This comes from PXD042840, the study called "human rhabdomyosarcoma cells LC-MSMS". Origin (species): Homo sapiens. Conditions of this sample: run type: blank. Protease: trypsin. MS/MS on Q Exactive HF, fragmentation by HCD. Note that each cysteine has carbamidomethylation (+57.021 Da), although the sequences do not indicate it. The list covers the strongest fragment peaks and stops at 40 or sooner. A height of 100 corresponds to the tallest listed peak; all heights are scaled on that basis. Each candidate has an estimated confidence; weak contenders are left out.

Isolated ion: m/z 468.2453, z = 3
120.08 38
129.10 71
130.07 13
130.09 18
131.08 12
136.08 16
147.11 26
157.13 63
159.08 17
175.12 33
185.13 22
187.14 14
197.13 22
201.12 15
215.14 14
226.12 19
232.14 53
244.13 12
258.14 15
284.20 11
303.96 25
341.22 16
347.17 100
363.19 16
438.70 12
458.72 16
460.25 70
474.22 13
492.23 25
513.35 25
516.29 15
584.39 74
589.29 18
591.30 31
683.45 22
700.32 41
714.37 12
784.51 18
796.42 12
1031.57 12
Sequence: ALDKLDGTEIN(deam)GR
Match confidence: 99%
Modified residues: deamidation on N11
Chemical formula: C58H99N17O23
Theoretical neutral mass: 1401.7100 Da
Stretches of unproven order: A1-L2, D3-T8
Assigned peaks:
120.08 38 unknown
129.10 71 unknown
130.07 13 unknown
130.09 18 unknown
131.08 12 unknown
136.08 16 unknown
147.11 26 unknown
157.13 63 a2
159.08 17 unknown
175.12 33 y1
185.13 22 b2
187.14 14 unknown
197.13 22 unknown
201.12 15 unknown
215.14 14 unknown
226.12 19 unknown
232.14 53 y2
244.13 12 unknown
258.14 15 unknown
284.20 11 unknown
303.96 25 unknown
341.22 16 unknown
347.17 100 y3
363.19 16 unknown
438.70 12 unknown
458.72 16 unknown
460.25 70 y4
474.22 13 unknown
492.23 25 unknown
513.35 25 unknown
516.29 15 unknown
584.39 74 unknown
589.29 18 y5
591.30 31 unknown
683.45 22 unknown
700.32 41 unknown
714.37 12 unknown
784.51 18 unknown
796.42 12 b8-H2O
1031.57 12 unknown